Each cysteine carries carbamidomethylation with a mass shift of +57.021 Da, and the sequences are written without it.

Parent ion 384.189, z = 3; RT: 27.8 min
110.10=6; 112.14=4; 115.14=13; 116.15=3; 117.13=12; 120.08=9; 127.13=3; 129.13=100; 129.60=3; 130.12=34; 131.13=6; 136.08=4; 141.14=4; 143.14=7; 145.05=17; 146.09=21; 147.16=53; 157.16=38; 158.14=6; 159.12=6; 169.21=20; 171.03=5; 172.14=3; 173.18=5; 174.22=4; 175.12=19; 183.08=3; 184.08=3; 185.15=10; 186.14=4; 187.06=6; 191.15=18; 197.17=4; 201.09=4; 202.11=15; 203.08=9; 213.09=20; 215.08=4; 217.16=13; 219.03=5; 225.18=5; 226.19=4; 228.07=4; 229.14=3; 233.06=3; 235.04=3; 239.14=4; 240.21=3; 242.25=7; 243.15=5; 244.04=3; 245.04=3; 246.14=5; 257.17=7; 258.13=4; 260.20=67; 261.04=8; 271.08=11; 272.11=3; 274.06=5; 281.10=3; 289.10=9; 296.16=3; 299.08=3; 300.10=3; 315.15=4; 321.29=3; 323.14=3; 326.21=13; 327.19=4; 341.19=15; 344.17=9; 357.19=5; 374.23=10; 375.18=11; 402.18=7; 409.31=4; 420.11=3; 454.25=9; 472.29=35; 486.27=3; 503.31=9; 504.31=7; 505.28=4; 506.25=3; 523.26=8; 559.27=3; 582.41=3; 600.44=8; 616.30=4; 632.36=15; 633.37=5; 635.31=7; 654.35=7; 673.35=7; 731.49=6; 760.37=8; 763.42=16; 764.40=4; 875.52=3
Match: MSGGSMKPDLK
Conf.: 0.99
PTMs: none | Chemical formula: C47H83N13O16S2 | Bonds covered: 8 of 10 | Protein: Thioredoxin domain-containing protein (AB1Y20_016992, A0AB34IC41) | Protein's organism: Prymnesium parvum | Neutral mass: 1149.545 Da
Labelled peaks:
- 129.13: y1-H2O
- 260.20: y2
- 147.16: y1
- 472.29: y4
- 191.15: a2
- 375.18: y3
- 454.25: y4-H2O
- 600.44: y5
- 731.49: y6
- 219.03: b2
- 420.11: b5
- 875.52: y8

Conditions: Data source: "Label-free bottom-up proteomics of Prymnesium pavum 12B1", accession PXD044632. Sample organism: Prymnesium parvum. The sample: strain: 12B1; material: lyophilized cell pellet; extract: tryptic peptides (urea/SDS lysate). Digestion of the proteins employed trypsin. The peptide ions were fragmented by HCD; the mass spectrometer was Orbitrap Fusion. Fragment m/z values are accurate only to about 0.5.